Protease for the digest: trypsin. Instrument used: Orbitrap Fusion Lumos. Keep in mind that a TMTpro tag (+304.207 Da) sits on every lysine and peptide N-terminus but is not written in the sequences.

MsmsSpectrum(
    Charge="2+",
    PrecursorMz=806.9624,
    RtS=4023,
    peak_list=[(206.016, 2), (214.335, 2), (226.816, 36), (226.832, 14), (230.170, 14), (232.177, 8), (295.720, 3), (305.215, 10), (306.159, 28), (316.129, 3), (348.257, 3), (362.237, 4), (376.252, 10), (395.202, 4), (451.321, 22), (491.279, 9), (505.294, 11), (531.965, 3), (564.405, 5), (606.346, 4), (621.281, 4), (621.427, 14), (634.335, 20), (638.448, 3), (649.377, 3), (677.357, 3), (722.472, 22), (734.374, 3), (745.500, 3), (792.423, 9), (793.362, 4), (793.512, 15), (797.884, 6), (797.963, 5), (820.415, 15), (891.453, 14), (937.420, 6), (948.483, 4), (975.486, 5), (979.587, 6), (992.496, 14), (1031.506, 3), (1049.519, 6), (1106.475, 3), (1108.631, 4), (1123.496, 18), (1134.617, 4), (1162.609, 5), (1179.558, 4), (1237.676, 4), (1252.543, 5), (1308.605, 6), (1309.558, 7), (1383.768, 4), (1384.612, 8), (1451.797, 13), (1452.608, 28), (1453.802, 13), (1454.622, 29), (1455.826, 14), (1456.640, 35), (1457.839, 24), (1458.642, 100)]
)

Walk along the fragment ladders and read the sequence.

Since the precursor at m/z 806.9624 has charge 2+, its neutral mass is 1611.910 Da.

y ladder as read from the C-terminus, with water plus a proton (19.018) as the base:
y1 451.321: +432.303 = K(+304.21)
y2 564.405: +113.084 = L/I
y3 621.427: +57.022 = G
y4 722.472: +101.045 = T
y5 793.512: +71.040 = A
y6 979.587: +186.075 = W
y7 1108.631: +129.044 = a mass that would fit E
y8 1237.676: +129.045 = E
Subtracting the last y ion from MH+: 375.24 = A with the terminal +304.21

b ions in order from the N-terminus, measured from a proton (1.007):
b1 376.252: +375.245 = A with the terminal +304.21
b2 505.294: +129.042 = E
b3 634.335: +129.041 = a mass that would fit E
b4 820.415: +186.080 = W
b5 891.453: +71.038 = A
b6 992.496: +101.043 = T
b7 1049.519: +57.023 = G
b8 1162.609: +113.090 = L/I
Beyond the last b ion, up to the whole peptide (MH+, less water): 432.30 = K(+304.21)

These steps get as far as AE{129.041}WATGLK, leaving the gaps open. Mass does not tell L from I, so L stands for either.

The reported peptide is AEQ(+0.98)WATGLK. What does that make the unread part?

Q(+0.98) weighs 129.043, for the gap of 129.041.
Peptide mass: 1611.912 Da (calculated).

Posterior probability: 99%
Fragment matches: 451.32 [y1], 564.41 [y2], 621.43 [y3], 722.47 [y4], 793.51 [y5], 979.59 [y6], 1108.63 [y7], 1237.68 [y8], 376.25 [b1], 505.29 [b2], 634.34 [b3], 820.42 [b4], 891.45 [b5], 992.50 [b6], 1049.52 [b7], 1162.61 [b8], 1031.51 [b7-H2O], 348.26 [a1], 606.35 [a3], 792.42 [a4], 1134.62 [a8], 797.96 [parent-H2O^2+], 305.22 [whole tag]